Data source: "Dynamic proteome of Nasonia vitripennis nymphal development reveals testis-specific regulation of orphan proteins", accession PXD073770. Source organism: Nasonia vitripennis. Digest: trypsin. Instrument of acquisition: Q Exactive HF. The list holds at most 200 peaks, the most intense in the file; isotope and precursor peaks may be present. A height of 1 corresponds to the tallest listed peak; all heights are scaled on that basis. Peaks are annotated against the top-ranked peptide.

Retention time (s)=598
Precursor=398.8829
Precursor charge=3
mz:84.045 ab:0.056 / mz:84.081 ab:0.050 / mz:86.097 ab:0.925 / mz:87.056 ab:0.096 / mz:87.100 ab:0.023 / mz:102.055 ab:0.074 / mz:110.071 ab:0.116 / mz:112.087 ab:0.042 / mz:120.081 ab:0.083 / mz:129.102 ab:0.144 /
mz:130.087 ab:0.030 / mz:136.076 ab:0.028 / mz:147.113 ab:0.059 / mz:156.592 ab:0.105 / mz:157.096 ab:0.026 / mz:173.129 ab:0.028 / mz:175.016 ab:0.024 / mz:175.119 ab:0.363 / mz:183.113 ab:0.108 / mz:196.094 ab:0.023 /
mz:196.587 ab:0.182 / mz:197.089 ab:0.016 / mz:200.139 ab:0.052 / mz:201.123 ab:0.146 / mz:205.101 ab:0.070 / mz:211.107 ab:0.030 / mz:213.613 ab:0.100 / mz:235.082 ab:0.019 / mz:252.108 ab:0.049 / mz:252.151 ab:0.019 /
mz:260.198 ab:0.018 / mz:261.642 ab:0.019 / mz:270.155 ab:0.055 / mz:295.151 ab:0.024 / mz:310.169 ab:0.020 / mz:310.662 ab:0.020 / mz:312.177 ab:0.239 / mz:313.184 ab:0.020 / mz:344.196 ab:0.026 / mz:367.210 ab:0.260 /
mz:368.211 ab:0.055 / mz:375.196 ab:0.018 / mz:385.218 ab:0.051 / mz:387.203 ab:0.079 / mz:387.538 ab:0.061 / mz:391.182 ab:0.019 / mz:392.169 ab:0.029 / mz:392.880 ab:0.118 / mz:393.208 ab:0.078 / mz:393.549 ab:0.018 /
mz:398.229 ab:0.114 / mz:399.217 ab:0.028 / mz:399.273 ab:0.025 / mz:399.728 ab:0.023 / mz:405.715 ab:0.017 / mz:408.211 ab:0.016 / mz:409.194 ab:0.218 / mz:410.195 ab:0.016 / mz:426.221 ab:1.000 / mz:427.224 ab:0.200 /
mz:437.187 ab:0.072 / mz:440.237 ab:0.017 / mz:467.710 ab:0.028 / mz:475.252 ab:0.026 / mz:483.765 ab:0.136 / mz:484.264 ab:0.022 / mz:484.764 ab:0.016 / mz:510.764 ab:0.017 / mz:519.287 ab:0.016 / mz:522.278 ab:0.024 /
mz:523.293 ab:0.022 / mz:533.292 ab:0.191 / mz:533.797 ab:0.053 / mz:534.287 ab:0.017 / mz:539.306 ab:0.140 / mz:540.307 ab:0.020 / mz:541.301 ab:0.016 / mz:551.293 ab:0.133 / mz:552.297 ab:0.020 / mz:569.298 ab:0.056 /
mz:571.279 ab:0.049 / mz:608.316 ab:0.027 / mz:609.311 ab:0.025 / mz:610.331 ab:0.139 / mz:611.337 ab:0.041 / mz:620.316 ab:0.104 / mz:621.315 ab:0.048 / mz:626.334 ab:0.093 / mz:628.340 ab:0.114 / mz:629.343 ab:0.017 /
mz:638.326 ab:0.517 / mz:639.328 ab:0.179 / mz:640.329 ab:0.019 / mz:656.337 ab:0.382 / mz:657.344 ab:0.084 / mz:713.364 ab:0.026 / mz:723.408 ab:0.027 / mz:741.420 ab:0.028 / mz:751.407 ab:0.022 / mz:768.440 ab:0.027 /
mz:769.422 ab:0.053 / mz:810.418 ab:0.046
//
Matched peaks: 84.045 [imm(E-H2O)]; 86.097 [imm(L/I)]; 87.056 [imm(N)]; 87.100 [imm(L/I) iso1]; 102.055 [a(1)]; 110.071 [imm(H)]; 112.087 [imm(R-NH3)]; 156.592 [y(2)(2+)]; 157.096 [y(2)(2+) iso1]; 175.119 [y(1)]; 201.123 [a(2)]; 205.101 [y(3)-NH3(2+)]; 211.107 [b(2)-H2O]; 213.613 [y(3)(2+)]; 252.108 [int. NH]; 261.642 [y(4)-NH3(2+)]; 270.155 [y(4)(2+)]; 295.151 [y(2)-NH3]; 312.177 [y(2)]; 367.210 [b(3)-H2O]; 368.211 [b(3)-H2O iso1]; 385.218 [b(3)]; 392.880 [p-H2O(3+)]; 393.208 [p-NH3(3+)]; 405.715 [y(7)(2+)]; 408.211 [y(3)-H2O]; 409.194 [y(3)-NH3]; 410.195 [y(3)-NH3 iso1]; 426.221 [y(3)]; 427.224 [y(3) iso1]; 475.252 [y(8)-NH3(2+)]; 483.765 [y(8)(2+)]; 484.264 [y(8)(2+) iso1]; 484.764 [y(8)(2+) iso2]; 510.764 [b(9)(2+)]; 522.278 [y(4)-NH3]; 533.292 [y(9)(2+)]; 533.797 [y(9)(2+) iso1]; 539.306 [y(4)]; 540.307 [y(4) iso1]; 551.293 [b(5)-H2O]; 552.297 [b(5)-H2O iso1]; 569.298 [b(5)]; 608.316 [y(5)-H2O]; 609.311 [y(5)-NH3]; 626.334 [y(5)]; 628.340 [a(6)]; 629.343 [a(6) iso1]; 638.326 [b(6)-H2O]; 639.328 [b(6)-H2O iso1]; 640.329 [b(6)-H2O iso2]; 656.337 [b(6)]; 657.344 [b(6) iso1]; 713.364 [y(6)]; 741.420 [a(7)]; 751.407 [b(7)-H2O]; 769.422 [b(7)]; 810.418 [y(7)]
Candidate: EVRPSSINHR
Certainty: 99%
Modified residues: none | Formula: C49H83N19O16 | Precursor mass error: +0.3 ppm | Observed mass: 1193.627 Da | Residues the ladder does not order: none